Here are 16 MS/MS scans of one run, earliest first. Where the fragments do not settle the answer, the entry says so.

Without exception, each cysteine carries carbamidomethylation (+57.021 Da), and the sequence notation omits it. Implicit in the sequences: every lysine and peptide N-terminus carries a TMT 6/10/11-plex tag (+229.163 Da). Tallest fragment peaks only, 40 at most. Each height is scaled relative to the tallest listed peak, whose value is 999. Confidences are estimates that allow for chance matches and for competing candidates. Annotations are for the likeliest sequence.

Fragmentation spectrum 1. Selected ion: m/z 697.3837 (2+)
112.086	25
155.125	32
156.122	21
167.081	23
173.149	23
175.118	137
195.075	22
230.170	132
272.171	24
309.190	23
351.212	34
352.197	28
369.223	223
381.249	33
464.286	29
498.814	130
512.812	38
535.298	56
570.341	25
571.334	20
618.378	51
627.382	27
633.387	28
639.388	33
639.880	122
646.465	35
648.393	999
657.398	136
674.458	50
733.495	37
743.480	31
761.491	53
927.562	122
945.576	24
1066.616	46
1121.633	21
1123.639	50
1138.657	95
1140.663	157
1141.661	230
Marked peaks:
  175.12 y1 +R
  272.17 y2 +P
  369.22 y3 +P
  674.46 b2 +SK
  761.49 b3 +S
  351.21 y3-H2O
  352.20 y3-NH3
  535.30 y5-H3PO4
  743.48 b3-H2O
  927.56 b5-H3PO4
  464.29 b5-H3PO4++
  512.81 b6-H3PO4++
  646.47 a2
  733.50 a3
  648.39 precursor-H3PO4++
  112.09 imm. R-NH3
  230.17 whole tag
Likeliest peptide: SKSPS[Phospho]PPR
Certainty: 0.99
Other candidates: -
Calculated monoisotopic mass: 1392.7532 Da
Organism: Homo sapiens
Precursor neutral mass: 1392.753 Da
Order taken from the database: S1-K2, P4-S5

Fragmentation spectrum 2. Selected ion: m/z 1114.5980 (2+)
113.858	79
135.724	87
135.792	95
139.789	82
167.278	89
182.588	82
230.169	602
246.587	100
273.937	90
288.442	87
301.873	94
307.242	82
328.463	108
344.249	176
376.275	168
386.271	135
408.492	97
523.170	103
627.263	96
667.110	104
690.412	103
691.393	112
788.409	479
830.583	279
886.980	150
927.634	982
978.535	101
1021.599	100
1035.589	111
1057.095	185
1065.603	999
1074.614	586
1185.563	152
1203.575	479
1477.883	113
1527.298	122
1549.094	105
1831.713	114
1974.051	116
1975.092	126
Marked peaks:
  376.28 y1 +K
  830.58 y3 +PK
  927.63 y4 +P
  386.27 b1 +R
  788.41 b5
  1203.58 b10-H3PO4
  1065.60 precursor-H3PO4++
  230.17 whole tag
Likeliest peptide: RASEDTTSGS[Phospho]PPKK
Certainty: 0.60
Other candidates: RASEDT[Phospho]TSGSPPKK - 0.10; RASEDTT[Phospho]SGSPPKK - 0.10; RASEDTTS[Phospho]GSPPKK - 0.10
Same sequence; the site is what is uncertain.
Organism: Homo sapiens
Precursor neutral mass: 2227.181 Da

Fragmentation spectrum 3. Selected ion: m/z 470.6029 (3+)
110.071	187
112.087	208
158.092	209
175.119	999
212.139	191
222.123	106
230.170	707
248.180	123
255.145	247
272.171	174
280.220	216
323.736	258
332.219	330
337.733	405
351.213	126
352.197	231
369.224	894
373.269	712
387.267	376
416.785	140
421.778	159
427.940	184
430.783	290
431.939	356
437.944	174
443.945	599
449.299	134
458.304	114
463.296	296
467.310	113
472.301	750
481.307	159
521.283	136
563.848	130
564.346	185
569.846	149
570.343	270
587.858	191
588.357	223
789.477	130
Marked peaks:
  175.12 y1 +R
  272.17 y2 +P
  369.22 y3 +P
  337.73 b2++ +KS
  387.27 b3++ +V
  430.78 b4++ +S
  158.09 y1-NH3
  255.15 y2-NH3
  351.21 y3-H2O
  352.20 y3-NH3
  421.78 b4-H2O++
  472.30 b5-H3PO4++
  437.94 precursor-H3PO4+++
  112.09 imm. R-NH3
  230.17 whole tag
Likeliest peptide: KSVST[Phospho]PPR
Certainty: 0.60
Other candidates: VKSST[Phospho]PPR - 0.25; KSVS[Phospho]TPPR - 0.15
Precursor neutral mass: 1408.787 Da

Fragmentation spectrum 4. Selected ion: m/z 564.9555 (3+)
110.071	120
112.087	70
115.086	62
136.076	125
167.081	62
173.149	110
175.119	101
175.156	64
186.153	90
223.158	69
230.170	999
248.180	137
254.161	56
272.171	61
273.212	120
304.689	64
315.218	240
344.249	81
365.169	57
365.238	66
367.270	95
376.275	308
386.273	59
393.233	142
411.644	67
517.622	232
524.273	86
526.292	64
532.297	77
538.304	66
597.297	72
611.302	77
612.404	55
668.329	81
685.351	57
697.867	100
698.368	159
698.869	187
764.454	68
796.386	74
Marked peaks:
  376.28 y1 +K
  315.22 y3++ +PR
  393.23 b1 +Y
  524.27 b2 +M
  611.30 b3 +S
  668.33 b4 +G
  796.39 b5 +Q
  612.40 y3-NH3
  365.24 a1
  532.30 precursor-H3PO4+++
  112.09 imm. R-NH3
  136.08 imm. Y
  230.17 whole tag
Likeliest peptide: YMSGQTS[Phospho]PRK
Certainty: 0.90
Other candidates: YMSGQT[Phospho]SPRK - 0.10
Same sequence; the site is what is uncertain.
Calculated monoisotopic mass: 1691.8472 Da
Organism: Homo sapiens
Precursor neutral mass: 1691.845 Da
Order taken from the database: T6-S7, P8-R9

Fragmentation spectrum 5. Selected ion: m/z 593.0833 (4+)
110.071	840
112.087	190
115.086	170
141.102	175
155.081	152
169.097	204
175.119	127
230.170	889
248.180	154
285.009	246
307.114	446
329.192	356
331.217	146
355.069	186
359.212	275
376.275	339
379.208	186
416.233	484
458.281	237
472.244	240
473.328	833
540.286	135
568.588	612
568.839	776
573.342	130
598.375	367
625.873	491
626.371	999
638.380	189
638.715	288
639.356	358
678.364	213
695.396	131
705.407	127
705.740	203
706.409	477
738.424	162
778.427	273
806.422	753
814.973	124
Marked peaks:
  376.28 y1 +K
  473.33 y2 +P
  359.21 b1 +E
  416.23 b2 +G
  626.37 b4 +PL
  806.42 b14++
  625.87 y10-H3PO4++
  705.41 b5-H2O
  331.22 a1
  598.38 a4
  568.59 precursor-H3PO4++++
  112.09 imm. R-NH3
  230.17 whole tag
  568.84 precursor-H3PO4++++ 13C
Likeliest peptide: EGPLPAARPAGAT[Phospho]LERPK
Certainty: 0.90
Other candidates: -
Calculated monoisotopic mass: 2368.3034 Da
Organism: Homo sapiens
Precursor neutral mass: 2368.304 Da
Order taken from the database: P3-L4, P5-L14, E15-R16

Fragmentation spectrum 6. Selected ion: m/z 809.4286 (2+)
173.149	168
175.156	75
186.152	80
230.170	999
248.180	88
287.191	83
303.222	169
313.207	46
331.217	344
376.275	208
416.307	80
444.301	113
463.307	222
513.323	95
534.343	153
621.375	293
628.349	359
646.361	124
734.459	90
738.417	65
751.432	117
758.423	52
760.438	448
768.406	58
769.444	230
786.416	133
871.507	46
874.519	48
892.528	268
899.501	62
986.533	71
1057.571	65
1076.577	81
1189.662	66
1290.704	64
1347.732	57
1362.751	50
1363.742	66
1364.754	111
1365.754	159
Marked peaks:
  376.28 y1 +K
  463.31 y2 +S
  534.34 y3 +A
  621.38 y4 +S
  734.46 y5 +I
  892.53 y7 +GT
  331.22 b1 +T
  444.30 b2 +I
  874.52 y7-H2O
  1076.58 y9-H3PO4
  1189.66 y10-H3PO4
  513.32 b3-H3PO4
  628.35 b4-H3PO4
  786.42 b6-H3PO4
  899.50 b7-H3PO4
  986.53 b8-H3PO4
  1057.57 b9-H3PO4
  303.22 a1
  416.31 a2
  760.44 precursor-H3PO4++
  230.17 whole tag
Likeliest peptide: TIS[Phospho]DGTISASK
Certainty: 0.55
Other candidates: TISDGT[Phospho]ISASK - 0.40
Same sequence; the site is what is uncertain.
Organism: Homo sapiens
Precursor neutral mass: 1616.843 Da

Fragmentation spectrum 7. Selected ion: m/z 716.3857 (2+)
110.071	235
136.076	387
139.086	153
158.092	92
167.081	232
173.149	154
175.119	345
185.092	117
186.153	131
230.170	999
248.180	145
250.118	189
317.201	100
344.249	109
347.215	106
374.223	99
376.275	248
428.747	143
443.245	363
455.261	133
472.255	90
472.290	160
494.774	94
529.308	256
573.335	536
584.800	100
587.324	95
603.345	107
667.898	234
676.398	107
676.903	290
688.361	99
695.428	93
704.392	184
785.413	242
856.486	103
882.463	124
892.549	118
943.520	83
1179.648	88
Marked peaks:
  376.28 y1 +K
  695.43 y4 +ATF
  317.20 b1 +S
  374.22 b2 +G
  443.25 b3-H3PO4
  230.17 whole tag
Likeliest peptide: SGS[Phospho]PVATFK
Certainty: 0.90
Other candidates: -
Calculated monoisotopic mass: 1430.7576 Da
Organism: Homo sapiens
Precursor neutral mass: 1430.757 Da
Order taken from the database: S3-V5, A6-F8

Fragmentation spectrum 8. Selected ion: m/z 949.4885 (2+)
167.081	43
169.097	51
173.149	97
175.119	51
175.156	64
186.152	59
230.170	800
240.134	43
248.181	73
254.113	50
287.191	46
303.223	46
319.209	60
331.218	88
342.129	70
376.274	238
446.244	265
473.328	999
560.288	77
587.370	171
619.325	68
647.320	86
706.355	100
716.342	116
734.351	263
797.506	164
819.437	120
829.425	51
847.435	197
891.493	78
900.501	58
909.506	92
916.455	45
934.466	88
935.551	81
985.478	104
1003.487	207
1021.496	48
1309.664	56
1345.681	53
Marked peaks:
  376.27 y1 +K
  473.33 y2 +P
  587.37 y3 +N
  797.51 y5 +PL
  331.22 b1 +T
  446.24 b2 +D
  560.29 b3 +N
  647.32 b4 +S
  734.35 b5 +S
  847.44 b6 +L
  934.47 b7 +S
  716.34 b5-H2O
  829.43 b6-H2O
  916.46 b7-H2O
  1003.49 b8-H3PO4
  303.22 a1
  619.33 a4
  706.36 a5
  819.44 a6
  900.50 precursor-H3PO4++
  230.17 whole tag
Likeliest peptide: TDNSSLSS[Phospho]PLNPK
Certainty: 0.98
Other candidates: -
Calculated monoisotopic mass: 1896.9600 Da
Organism: Homo sapiens
Precursor neutral mass: 1896.962 Da
Order taken from the database: P9-L10

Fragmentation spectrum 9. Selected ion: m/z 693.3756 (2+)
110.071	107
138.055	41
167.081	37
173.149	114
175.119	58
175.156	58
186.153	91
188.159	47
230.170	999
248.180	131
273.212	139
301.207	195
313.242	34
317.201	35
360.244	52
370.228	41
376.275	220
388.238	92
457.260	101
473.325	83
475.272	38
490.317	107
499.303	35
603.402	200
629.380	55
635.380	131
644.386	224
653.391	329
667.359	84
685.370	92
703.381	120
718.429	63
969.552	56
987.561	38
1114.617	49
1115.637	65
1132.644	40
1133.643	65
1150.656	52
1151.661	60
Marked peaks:
  376.28 y1 +K
  490.32 y2 +N
  603.40 y3 +L
  718.43 y4 +D
  301.21 b1 +A
  388.24 b2 +S
  987.56 y7-H3PO4
  370.23 b2-H2O
  457.26 b3-H3PO4
  685.37 b5-H3PO4
  273.21 a1
  360.24 a2
  644.39 precursor-H3PO4++
  230.17 whole tag
Likeliest peptide: ASS[Phospho]LDLNK
Certainty: 0.90
Other candidates: AS[Phospho]SLDLNK - 0.10
Same sequence; the site is what is uncertain.
Calculated monoisotopic mass: 1384.7369 Da
Organism: Homo sapiens
Precursor neutral mass: 1384.737 Da
Order taken from the database: S3-L4

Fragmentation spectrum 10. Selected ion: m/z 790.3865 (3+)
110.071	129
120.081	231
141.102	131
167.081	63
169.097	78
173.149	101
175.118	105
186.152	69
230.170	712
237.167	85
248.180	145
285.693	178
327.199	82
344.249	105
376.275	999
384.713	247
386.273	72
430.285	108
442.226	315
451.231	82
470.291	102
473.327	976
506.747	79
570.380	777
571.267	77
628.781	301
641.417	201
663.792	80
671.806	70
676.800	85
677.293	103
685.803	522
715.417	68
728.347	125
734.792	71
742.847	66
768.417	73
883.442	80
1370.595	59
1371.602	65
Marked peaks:
  376.28 y1 +K
  473.33 y2 +P
  237.17 y2++
  570.38 y3 +P
  285.69 y3++
  641.42 y4 +A
  386.27 b1 +R
  734.79 b10++
  470.29 b2-NH3
  327.20 b4-H3PO4++
  768.42 b5-H3PO4
  384.71 b5-H3PO4++
  883.44 b6-H3PO4
  442.23 b6-H3PO4++
  506.75 b7-H3PO4++
  571.27 b8-H3PO4++
  628.78 b9-H3PO4++
  1370.60 b10-H3PO4
  685.80 b10-H3PO4++
  141.10 int. AP-CO
  169.10 int. AP
  120.08 imm. F
  230.17 whole tag
  1371.60 b10-H3PO4 13C
Likeliest peptide: RTPS[Phospho]DDEEDNLFAPPK
Certainty: 0.80
Other candidates: RT[Phospho]PSDDEEDNLFAPPK - 0.15
Same sequence; the site is what is uncertain.
Precursor neutral mass: 2368.138 Da

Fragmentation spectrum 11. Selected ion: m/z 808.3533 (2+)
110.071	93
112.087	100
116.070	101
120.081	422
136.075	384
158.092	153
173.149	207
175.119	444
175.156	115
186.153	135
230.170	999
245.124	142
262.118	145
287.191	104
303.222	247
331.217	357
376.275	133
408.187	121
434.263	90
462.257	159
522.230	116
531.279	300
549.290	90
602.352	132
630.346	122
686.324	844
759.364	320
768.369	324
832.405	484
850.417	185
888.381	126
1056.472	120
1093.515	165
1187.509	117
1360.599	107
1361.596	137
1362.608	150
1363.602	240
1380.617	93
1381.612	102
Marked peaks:
  175.12 y1 +R
  686.32 y5
  888.38 y7 +SD
  331.22 b1 +T
  462.26 b2 +M
  158.09 y1-NH3
  245.12 y2-NH3
  408.19 y3-NH3
  522.23 y4-NH3
  1056.47 y9-H3PO4
  1187.51 y10-H3PO4
  531.28 b3-H3PO4
  630.35 b4-H3PO4
  832.41 b6-H3PO4
  1093.52 b8-H3PO4
  303.22 a1
  434.26 a2
  759.36 precursor-H3PO4++
  262.12 int. FN
  112.09 imm. R-NH3
  120.08 imm. F
  136.08 imm. Y
  230.17 whole tag
Likeliest peptide: TMS[Phospho]VSDFNYSR
Certainty: 0.75
Other candidates: TMSVS[Phospho]DFNYSR - 0.20
Same sequence; the site is what is uncertain.
Organism: Homo sapiens
Precursor neutral mass: 1614.692 Da

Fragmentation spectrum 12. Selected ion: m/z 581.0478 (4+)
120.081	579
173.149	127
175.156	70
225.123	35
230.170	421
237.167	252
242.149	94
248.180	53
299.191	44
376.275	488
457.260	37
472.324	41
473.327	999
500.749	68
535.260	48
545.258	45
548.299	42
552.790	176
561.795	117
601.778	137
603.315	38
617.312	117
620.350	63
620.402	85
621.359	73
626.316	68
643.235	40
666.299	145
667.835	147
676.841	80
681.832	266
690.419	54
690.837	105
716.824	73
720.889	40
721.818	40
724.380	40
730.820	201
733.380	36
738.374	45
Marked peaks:
  376.28 y1 +K
  473.33 y2 +P
  237.17 y2++
  643.24 b3 +S[Phospho]MD
  500.75 b4++ +K
  601.78 b6++ +SD
  666.30 b7++ +E
  730.82 b8++ +E
  545.26 b3-H3PO4
  535.26 b5-H2O++
  552.79 b6-H3PO4++
  617.31 b7-H3PO4++
  681.83 b8-H3PO4++
  721.82 b8-H2O++
  738.37 b9-H3PO4++
  242.15 int. LQ
  120.08 imm. F
  230.17 whole tag
Likeliest peptide: S[Phospho]MDKSDEELQFPK
Certainty: 0.99
Other candidates: -
Calculated monoisotopic mass: 2320.1631 Da
Organism: Homo sapiens
Precursor neutral mass: 2320.162 Da
Order taken from the database: S1-D3, S5-D6, L9-F11

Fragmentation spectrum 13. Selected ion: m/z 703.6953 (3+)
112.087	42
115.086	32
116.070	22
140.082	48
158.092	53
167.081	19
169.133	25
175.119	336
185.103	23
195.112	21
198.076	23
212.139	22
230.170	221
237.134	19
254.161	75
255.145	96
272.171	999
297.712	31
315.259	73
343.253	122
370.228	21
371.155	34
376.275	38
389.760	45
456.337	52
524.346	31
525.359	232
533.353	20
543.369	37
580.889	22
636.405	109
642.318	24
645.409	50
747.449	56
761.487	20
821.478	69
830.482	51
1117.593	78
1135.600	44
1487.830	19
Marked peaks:
  175.12 y1 +R
  272.17 y2 +P
  642.32 y6
  343.25 b1 +L
  456.34 b2 +L
  158.09 y1-NH3
  254.16 y2-H2O
  255.15 y2-NH3
  1135.60 y11-H3PO4
  525.36 b3-H3PO4
  389.76 b5-H3PO4++
  315.26 a1
  371.16 int. PTGD
  112.09 imm. R-NH3
  230.17 whole tag
Likeliest peptide: LLS[Phospho]PRPSLLT[Phospho]PTGDPR
Certainty: 0.65
Other candidates: LLS[Phospho]PRPS[Phospho]LLTPTGDPR - 0.15; LLS[Phospho]PRPSLLTPT[Phospho]GDPR - 0.10
Same sequence; the site is what is uncertain.
Organism: Homo sapiens
Precursor neutral mass: 2108.064 Da

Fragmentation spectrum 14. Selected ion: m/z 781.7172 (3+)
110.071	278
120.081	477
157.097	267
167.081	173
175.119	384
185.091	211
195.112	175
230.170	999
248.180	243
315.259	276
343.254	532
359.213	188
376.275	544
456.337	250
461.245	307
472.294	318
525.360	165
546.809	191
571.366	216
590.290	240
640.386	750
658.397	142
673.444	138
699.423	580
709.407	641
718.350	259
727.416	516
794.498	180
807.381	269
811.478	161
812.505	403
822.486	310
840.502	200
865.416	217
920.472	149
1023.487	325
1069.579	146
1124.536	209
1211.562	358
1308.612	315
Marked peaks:
  175.12 y1 +R
  461.25 y4 +AQS
  590.29 y5 +E
  718.35 y6 +Q
  865.42 y7 +F
  1023.49 y9 +GT
  1124.54 y10 +T
  1211.56 y11 +S
  1308.61 y12 +P
  343.25 b1 +L
  456.34 b2 +L
  525.36 b3-H3PO4
  640.39 b4-H3PO4
  727.42 b5-H3PO4
  807.38 b5-H2O
  840.50 b6-H3PO4
  920.47 b6-H2O
  315.26 a1
  157.10 int. PS-CO
  167.08 int. PS-H2O
  185.09 int. PS
  195.11 int. PP
  120.08 imm. F
  230.17 whole tag
Likeliest peptide: LLS[Phospho]DSLPPSTGTFQEAQSR
Certainty: 0.80
Other candidates: LLSDS[Phospho]LPPSTGTFQEAQSR - 0.20
Same sequence; the site is what is uncertain.
Organism: Homo sapiens
Precursor neutral mass: 2342.130 Da

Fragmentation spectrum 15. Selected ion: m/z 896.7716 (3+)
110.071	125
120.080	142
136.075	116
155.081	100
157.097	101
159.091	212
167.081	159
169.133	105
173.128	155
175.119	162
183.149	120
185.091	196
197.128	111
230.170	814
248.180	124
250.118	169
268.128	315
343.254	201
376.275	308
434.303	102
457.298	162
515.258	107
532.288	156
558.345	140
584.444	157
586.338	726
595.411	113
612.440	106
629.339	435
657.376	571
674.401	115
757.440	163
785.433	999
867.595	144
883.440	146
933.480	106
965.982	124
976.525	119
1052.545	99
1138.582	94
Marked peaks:
  343.25 b1 +L
  457.30 b2 +N
  586.34 b3 +E
  657.38 b4 +A
  785.43 b5 +Q
  558.35 a3
  757.44 a5
  230.17 whole tag
Likeliest peptide: LNEAQPS[Phospho]TIATSM[Oxidation]RDSLIDSLT
Certainty: 0.20
Other candidates: LNEAQPSTIATSM[Oxidation]RDSLIDS[Phospho]LT - 0.15; LNEAQPSTIATSM[Oxidation]RDS[Phospho]LIDSLT - 0.15; LNEAQPST[Phospho]IATSM[Oxidation]RDSLIDSLT - 0.15
Same sequence; the site is what is uncertain.
Precursor neutral mass: 2687.293 Da

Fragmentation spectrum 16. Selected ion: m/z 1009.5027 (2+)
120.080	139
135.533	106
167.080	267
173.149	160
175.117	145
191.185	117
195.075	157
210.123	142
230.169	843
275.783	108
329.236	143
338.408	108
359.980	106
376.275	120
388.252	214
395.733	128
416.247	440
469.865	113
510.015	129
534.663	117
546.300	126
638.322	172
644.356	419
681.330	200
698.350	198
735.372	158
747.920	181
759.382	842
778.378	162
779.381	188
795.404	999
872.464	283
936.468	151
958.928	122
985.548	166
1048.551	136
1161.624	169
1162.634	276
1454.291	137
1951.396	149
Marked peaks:
  175.12 y1 +R
  698.35 y8
  795.40 y9 +P
  416.25 b1 +W
  644.36 b3 +LD
  759.38 b4 +D
  872.46 b5 +L
  985.55 b6 +L
  681.33 y8-NH3
  778.38 y9-NH3
  1048.55 y12-H3PO4
  1161.62 y13-H3PO4
  388.25 a1
  230.17 whole tag
Likeliest peptide: WLDDLLAS[Phospho]PPPSGGGAR
Certainty: 0.99
Other candidates: -
Calculated monoisotopic mass: 2016.9873 Da
Organism: Homo sapiens
Precursor neutral mass: 2016.991 Da
Order taken from the database: L2-D3, A7-S8, P10-A16

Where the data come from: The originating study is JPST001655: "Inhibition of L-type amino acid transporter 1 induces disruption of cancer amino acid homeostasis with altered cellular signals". Species sampled: Homo sapiens. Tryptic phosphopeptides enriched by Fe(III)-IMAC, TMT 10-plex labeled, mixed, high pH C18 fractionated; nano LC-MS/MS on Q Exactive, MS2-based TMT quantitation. Conditions of this sample: material: biliary tract cancer cells; strain: KKU-100; time: 15 min; extract: Fe(III)-IMAC phosphopeptide enrichment. Cleaved with trypsin. Run on Q Exactive.